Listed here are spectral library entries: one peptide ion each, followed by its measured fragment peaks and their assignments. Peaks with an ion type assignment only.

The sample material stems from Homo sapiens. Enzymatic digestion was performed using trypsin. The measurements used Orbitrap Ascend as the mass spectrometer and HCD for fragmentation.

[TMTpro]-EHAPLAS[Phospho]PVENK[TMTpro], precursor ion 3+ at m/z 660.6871
183.149 22 internal PL-28
211.144 6 internal PL
282.181 6 internal APL
286.161 31 b2^2
305.214 12 tag ion
321.680 31 b3^2
370.206 17 b4^2
426.748 17 b5^2
434.257 35 b1
445.767 8 y5^2
451.320 56 y1
462.267 9 b6^2
496.777 38 b7-98^2
515.796 18 y7-98^2
543.322 10 a2
545.304 15 b8-98^2
548.333 5 y2-17
565.362 50 y2
571.316 50 b2
594.839 12 b9-98^2
614.358 17 a3
620.865 23 y9-98^2
628.027 53 parent-98^3
628.361 96 parent-98^3 13C
642.352 100 b3
669.855 5 y9^2
676.396 10 y3-18
694.405 67 y3
793.475 26 y4
824.496 10 a5
852.492 21 b5
890.525 35 y5
923.526 9 b6
959.546 11 y6-98
992.545 17 b7-98
1030.584 13 y7-98
1240.722 10 y9-98
Confidence: high

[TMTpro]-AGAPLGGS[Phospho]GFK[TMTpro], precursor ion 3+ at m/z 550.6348
120.081 13 imm F
183.149 6 internal PL-28
211.144 2 internal PL
268.165 4 internal PLG
299.697 1 y2^2
305.213 4 tag ion
348.256 1 a1
362.719 11 y4-98^2
376.251 5 b1
391.230 11 y5-98^2
419.740 8 y6-98^2
433.273 13 b2
451.320 67 y1
476.283 1 y7-98^2
476.315 10 a3
504.310 100 b3
524.809 6 y8-98^2
573.798 1 y8^2
598.388 18 y2
601.363 4 b4
655.410 9 y3
686.452 8 a5
714.447 28 b5
724.431 4 y4-98
771.468 13 b6
781.452 8 y5-98
828.490 2 b7
838.474 24 y6-98
897.512 1 b8-98
936.452 1 y6
951.557 6 y7-98
954.531 4 b9-98
1048.610 1 y8-98
Confidence: high

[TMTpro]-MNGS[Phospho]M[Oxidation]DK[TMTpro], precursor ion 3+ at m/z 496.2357
305.213 36 tag ion
408.260 8 a1
420.216 26 y5-98^2
436.257 27 b1
451.320 98 y1
463.576 23 parent-98^3
548.337 10 y2-18
550.298 44 b2
566.347 100 y2
589.307 5 b3-18
607.319 37 b3
649.386 5 y3-64
676.340 18 b4-98
Confidence: high

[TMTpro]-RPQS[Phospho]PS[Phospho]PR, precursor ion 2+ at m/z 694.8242
175.119 11 y1
254.161 4 y2-18
255.145 3 y2-17
272.171 45 y2
438.245 32 y4-98
461.315 15 b1
536.223 4 y4
605.244 2 y5-98
645.835 100 parent-98^2
658.433 2 a3
686.426 5 b3
755.448 40 b4-98
830.354 6 y7-98
928.331 3 y7
1019.496 11 b6-98
Confidence: high